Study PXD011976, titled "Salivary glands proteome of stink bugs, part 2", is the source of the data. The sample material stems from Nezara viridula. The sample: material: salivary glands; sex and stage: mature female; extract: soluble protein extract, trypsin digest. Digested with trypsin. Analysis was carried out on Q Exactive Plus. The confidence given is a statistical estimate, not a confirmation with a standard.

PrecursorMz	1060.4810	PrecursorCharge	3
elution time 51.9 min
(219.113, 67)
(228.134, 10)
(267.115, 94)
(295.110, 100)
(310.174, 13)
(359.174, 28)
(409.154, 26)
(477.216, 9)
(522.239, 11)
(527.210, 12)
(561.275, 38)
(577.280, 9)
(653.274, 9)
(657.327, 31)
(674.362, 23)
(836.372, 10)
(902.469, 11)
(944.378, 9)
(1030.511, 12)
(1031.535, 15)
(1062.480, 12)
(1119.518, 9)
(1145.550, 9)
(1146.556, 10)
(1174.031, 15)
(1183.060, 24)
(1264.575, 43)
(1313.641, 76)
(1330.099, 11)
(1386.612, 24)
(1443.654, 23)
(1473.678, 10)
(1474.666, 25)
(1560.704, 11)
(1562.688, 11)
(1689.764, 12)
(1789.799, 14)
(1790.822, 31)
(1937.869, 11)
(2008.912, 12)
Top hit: YMLNMYQLDAFTQSC[Carbamidomethyl]PADQDIINHYK, 99%
Modifications: carbamidomethylation on C15; Error: +0.4 ppm; Share of listed intensity explained: 70%; Backbone bonds with an ion: 13 of 25; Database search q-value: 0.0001; Protein's organism: Nezara viridula; Measured neutral mass: 3178.421 Da; Residues the ladder does not order: Y1-M2, Y6-F11, T12-Q13, P16-A17, D18-Q19, D20-I21, N23-H24, Y25-K26
Ions assigned: 219.113 int(AF), 228.134 int(LN), 267.115 a2, 295.110 b2, 310.174 y2, 359.174 int(MLN), 409.154 int(NMY), 522.239 b4, 527.210 int(PADQD), 561.275 y4, 653.274 b5, 657.327 y11++, 674.362 y5, 836.372 y14-NH3++, 902.469 y7, 1145.550 y9, 1146.556 y9 13C, 1174.031 y20-NH3++, 1313.641 y11, 1386.612 y23++, 1473.678 y12, 1560.704 y13, 1789.799 y15